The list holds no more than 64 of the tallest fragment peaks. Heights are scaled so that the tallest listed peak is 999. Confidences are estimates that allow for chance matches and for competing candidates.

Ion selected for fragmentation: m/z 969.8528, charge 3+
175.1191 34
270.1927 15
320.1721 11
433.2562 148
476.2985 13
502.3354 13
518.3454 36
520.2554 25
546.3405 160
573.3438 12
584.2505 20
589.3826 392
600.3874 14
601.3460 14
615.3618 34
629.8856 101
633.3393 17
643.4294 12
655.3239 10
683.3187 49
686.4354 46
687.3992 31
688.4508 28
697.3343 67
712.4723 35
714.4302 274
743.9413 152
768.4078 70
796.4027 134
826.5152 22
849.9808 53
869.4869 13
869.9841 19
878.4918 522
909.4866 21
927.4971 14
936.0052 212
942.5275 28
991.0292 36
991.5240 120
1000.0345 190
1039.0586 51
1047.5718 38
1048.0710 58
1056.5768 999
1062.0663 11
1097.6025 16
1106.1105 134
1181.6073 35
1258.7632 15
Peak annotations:
mz,ion
175.1191,y1 +R
502.3354,y4 +TLL
712.4723,y6 +PL
826.5152,y7 +N
573.3438,y9^2 +YR
1258.7632,y10 +L
629.8856,y10^2
687.3992,y11^2 +D
743.9413,y12^2 +L
849.9808,y14^2 +PD
878.4918,y15^2 +G
936.0052,y16^2 +D
1000.0345,y17^2 +Q
1056.5768,y18^2 +L
1106.1105,y19^2 +V
1181.6073,y20^2 +C(+47.98)
433.2562,b3 +IYR
546.3405,b4 +L
697.3343,b5 +C(+47.98)
796.4027,b6 +V
909.4866,b7 +L
270.1927,y2-H2O
869.4869,y15-H2O^2
869.9841,y15-NH3^2
927.4971,y16-NH3^2
991.0292,y17-H2O^2
991.5240,y17-NH3^2
1047.5718,y18-H2O^2
1048.0710,y18-NH3^2
1097.6025,y19-NH3^2
518.3454,a4
768.4078,a6
320.1721,int YR
520.2554,int RLC(+47.98)V
584.2505,int YRLC(+47.98)
Proposed peptide: IYRLC(+47.98)VLQDGPDLDLYRNPLTLLR (good)
PTMs: trioxidation on C5
Monoisotopic mass: 2906.5324 Da
Mass error: +1.4 ppm
Share of listed intensity explained: 78%
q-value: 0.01
Source protein: Cell division control protein 45 (CDC45, Q08032)
Residues: 524-547
Species: Saccharomyces cerevisiae
Neutral mass: 2906.537 Da

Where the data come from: organism=Saccharomyces cerevisiae. The sample: run type: fraction series; material: purified MCM2-7 double hexamer-Sld3/Sld7 protein complex; treatment: BS3 crosslinking; dose: 5 mM BS3; extract: tryptic peptides, size exclusion enriched crosslinked peptides; fraction: SEC fraction 7. Proteolytic enzyme: trypsin. Mass spectrometer used: Orbitrap Fusion Lumos.